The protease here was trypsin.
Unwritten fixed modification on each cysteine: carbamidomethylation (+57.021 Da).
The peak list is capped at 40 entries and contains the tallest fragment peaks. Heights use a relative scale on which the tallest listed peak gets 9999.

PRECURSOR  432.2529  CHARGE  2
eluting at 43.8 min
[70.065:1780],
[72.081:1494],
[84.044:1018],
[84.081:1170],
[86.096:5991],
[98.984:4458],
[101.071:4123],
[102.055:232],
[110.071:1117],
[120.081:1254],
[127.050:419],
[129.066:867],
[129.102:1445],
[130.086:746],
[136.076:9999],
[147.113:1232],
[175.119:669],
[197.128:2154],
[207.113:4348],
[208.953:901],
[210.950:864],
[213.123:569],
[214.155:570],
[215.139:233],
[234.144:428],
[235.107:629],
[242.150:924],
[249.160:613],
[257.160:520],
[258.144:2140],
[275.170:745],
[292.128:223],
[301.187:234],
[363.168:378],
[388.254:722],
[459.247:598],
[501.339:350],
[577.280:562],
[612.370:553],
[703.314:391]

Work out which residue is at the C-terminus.
K, lysine.

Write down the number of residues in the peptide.
Its length is 7 residues.

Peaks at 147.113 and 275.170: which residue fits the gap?
A residue mass of 128.059, that of glutamine (Q), matches the observed gap of 128.057.

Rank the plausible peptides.
- AYQIIQK | probable, 85%
- AYQILQK | unlikely, 15%
These differ only by I and L, which have the same mass.

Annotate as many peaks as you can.
  147.113 y1
  275.170 y2
  388.254 y3
  501.339 y4
  235.107 b2
  363.168 b3
  129.102 y1-H2O
  130.086 y1-NH3
  257.160 y2-H2O
  258.144 y2-NH3
  612.370 y5-NH3
  207.113 a2
  214.155 internal QI-CO
  242.150 internal QI
  292.128 internal YQ
  84.044 immonium Q-NH3
  84.081 immonium K-NH3
  86.096 immonium L/I
  101.071 immonium Q
  136.076 immonium Y

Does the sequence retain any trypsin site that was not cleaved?
No, none.

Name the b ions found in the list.
b2 and b3.

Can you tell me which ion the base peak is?
The ion immonium Y gives the peak at m/z 136.076; it corresponds to the immonium ion of tyrosine.

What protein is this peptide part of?
Outer membrane protein (EGW01_08380, A0A3N5CCK7, Helicobacter pylori), residues 183 to 189; number of other genes with the same peptide: 88.